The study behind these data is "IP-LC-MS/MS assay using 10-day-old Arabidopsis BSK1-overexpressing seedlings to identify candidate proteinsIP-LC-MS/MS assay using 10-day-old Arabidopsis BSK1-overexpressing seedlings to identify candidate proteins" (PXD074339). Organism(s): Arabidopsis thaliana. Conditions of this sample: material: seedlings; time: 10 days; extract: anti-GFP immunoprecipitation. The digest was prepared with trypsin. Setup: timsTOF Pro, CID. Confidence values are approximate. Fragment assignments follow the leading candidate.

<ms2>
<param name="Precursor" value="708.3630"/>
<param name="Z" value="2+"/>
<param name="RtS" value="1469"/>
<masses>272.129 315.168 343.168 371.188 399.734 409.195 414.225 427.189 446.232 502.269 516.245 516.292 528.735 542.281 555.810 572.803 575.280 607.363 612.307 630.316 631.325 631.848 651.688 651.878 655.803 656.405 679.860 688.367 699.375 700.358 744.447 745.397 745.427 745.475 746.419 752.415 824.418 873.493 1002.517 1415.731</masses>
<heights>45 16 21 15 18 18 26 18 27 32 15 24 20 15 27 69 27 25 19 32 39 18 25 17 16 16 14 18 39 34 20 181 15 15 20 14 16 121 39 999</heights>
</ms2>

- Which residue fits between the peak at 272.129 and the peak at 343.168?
  Gap 71.039: alanine (A), residue mass 71.037.

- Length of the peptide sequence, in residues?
  It has 14 residues.

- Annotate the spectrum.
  {"446.232": "y4", "575.280": "y5", "688.367": "y6", "745.397": "y7", "873.493": "y8", "1002.517": "y9", "572.803": "y11²⁺", "630.316": "y12²⁺", "679.860": "y13²⁺", "272.129": "b3", "343.168": "b4", "824.418": "b9-NH3", "612.307": "b13-H2O²⁺", "315.168": "a4", "1415.731": "precursor"}

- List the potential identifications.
  GVDAAEKGLEAAER
Confidence: firm, 99%